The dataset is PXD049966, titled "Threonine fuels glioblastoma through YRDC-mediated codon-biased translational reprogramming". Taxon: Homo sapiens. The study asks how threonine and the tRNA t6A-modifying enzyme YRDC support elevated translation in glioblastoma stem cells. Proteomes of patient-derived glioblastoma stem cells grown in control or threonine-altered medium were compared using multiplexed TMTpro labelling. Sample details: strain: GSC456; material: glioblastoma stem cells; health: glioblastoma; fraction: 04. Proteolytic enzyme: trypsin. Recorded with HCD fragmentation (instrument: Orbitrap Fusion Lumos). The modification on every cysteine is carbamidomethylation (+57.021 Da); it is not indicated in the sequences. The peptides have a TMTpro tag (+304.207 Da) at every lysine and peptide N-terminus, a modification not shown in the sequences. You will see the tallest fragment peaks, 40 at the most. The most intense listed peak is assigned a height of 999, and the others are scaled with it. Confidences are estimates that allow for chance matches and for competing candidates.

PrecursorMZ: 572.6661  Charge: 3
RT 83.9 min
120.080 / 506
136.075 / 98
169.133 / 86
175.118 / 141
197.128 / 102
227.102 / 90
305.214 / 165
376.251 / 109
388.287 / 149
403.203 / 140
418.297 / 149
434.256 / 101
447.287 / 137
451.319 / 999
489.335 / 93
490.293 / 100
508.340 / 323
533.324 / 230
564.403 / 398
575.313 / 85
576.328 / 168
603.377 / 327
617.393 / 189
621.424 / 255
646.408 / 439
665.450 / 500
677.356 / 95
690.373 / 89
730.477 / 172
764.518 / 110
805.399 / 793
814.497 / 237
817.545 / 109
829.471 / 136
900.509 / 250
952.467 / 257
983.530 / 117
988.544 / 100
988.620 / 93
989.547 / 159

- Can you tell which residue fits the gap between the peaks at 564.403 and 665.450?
  Here the gap is 101.047, a match for threonine (T) with its residue mass of 101.048.

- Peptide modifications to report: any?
  None.

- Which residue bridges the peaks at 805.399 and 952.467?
  The gap comes to 147.068. The residue that fits is phenylalanine (F), residue mass 147.068.

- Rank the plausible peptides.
  AAENDFVTLK
Conf.: 99%
Other contenders: none

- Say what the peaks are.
  120.08 Imm-F, 305.21 intact tag, 376.25 b1, 447.29 b2, 451.32 y1, 564.40 y2, 576.33 b3, 665.45 y3, 690.37 b4, 764.52 y4, 805.40 b5, 952.47 b6

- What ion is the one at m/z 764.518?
  m/z: 764.518 | Ion: y4 | Description: the last 4 residues (VTLK), charge 1+